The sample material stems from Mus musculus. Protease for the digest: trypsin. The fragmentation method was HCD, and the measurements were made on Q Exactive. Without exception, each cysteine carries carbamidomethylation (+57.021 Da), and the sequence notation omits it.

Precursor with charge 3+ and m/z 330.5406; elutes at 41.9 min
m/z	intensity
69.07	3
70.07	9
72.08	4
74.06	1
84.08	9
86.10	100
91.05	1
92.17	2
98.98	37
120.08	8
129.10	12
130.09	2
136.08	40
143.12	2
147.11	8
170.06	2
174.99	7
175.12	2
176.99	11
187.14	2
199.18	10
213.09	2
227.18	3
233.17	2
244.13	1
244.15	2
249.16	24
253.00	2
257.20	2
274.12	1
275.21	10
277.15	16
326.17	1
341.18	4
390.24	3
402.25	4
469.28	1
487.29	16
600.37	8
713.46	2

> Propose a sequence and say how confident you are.
- IYLLPDKK [99%]

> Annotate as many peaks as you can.
imm P at 70.07 | y1++ at 74.06 | imm K-NH3 at 84.08 | imm L/I at 86.10 | y1-H2O+ at 129.10 | y1-NH3+ at 130.09 | imm Y at 136.08 | y1+ at 147.11 | int. LL-CO at 199.18 | int. PD at 213.09 | int. LL at 227.18 | int. DK at 244.13 | y4++ at 244.15 | a2+ at 249.16 | y2-H2O+ at 257.20 | y2+ at 275.21 | b2+ at 277.15 | int. LPD at 326.17 | int. PDK at 341.18 | b3+ at 390.24 | y4-H2O+ at 469.28 | y4+ at 487.29 | b5+ at 600.37 | y6+ at 713.46

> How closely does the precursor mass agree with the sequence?
We calculate m/z 330.5392, so the error is +4.3 ppm.

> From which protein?
Synaptotagmin-7 (Syt7, Q9R0N7), residues 177 to 184.